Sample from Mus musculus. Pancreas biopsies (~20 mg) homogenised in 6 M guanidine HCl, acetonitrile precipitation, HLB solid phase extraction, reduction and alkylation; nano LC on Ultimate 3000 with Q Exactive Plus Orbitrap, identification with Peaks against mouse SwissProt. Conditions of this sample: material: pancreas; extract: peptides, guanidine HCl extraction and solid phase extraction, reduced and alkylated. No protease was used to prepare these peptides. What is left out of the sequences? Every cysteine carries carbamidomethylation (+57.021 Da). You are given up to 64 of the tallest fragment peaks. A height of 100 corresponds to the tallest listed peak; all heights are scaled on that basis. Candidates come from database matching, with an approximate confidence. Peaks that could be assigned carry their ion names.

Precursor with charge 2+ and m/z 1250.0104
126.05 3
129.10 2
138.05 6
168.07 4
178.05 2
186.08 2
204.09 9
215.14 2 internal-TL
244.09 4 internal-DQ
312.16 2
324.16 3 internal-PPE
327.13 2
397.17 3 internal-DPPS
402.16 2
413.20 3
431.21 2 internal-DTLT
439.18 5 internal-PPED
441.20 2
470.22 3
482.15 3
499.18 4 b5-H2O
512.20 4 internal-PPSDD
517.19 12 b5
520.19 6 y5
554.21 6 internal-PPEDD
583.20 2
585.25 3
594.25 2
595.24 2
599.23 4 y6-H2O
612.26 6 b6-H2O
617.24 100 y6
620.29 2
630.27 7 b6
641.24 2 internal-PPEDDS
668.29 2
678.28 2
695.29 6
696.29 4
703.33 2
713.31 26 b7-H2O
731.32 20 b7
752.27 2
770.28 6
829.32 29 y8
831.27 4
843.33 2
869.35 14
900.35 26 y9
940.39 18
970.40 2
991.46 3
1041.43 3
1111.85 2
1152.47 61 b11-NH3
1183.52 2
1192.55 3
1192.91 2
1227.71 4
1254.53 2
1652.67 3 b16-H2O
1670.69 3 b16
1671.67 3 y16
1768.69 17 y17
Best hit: GDQDTLTPPEDDSEVAPDPPSDDS
Confidence in the match: fairly high, 90%
PTMs: none
Formula: C101H151N25O49
Calculated monoisotopic mass: 2498.0092 Da
Mass error: -1.2 ppm
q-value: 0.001
Protein's organism: Mus musculus
Precursor neutral mass: 2498.006 Da